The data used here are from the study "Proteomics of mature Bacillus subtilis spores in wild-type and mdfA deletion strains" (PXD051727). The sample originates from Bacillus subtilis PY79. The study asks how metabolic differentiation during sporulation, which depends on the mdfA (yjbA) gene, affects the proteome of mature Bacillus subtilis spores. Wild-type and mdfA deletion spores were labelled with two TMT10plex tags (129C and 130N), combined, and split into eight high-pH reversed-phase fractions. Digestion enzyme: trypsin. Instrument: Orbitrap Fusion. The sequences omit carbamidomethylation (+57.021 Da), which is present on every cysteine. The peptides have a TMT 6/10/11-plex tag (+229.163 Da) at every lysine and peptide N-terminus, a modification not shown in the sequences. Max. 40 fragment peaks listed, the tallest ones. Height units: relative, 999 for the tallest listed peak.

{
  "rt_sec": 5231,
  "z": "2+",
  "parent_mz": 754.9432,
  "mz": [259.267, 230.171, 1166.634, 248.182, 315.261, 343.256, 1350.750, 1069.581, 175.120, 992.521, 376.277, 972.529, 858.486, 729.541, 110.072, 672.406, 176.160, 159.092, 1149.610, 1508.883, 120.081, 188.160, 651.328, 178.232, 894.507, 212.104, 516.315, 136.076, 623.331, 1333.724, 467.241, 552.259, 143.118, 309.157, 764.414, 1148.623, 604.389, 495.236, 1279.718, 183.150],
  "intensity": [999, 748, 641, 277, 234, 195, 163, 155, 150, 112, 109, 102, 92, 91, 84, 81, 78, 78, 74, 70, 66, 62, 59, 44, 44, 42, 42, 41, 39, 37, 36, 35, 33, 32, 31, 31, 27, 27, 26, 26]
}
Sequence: LPPNWGVLLDR
How sure: very strong
Formula: C68[13C]4H114N17[15N]O17
Precursor error: +0.3 ppm
Explained intensity: 54%
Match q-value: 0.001
Protein: Putative sporulation hydrolase CotR (cotR, O06996)
Position in protein: 233-243
Peptide ends: one end was not made by the enzyme
Fragment assignments: Imm-W 159.092, y(1) 175.120, tag ion 230.171, int(PPN) 309.157, a(1) 315.261, b(1) 343.256, int(PPNW) 495.236, y(4) 516.315, int(PPNWG) 552.259, int(PPNWGV) 651.328, y(6) 672.406, y(7) 858.486, b(6) 894.507, y(8) 972.529, y(9) 1069.581, y(10)-H2O 1148.623, y(10)-NH3 1149.610, y(10) 1166.634, parent 1508.883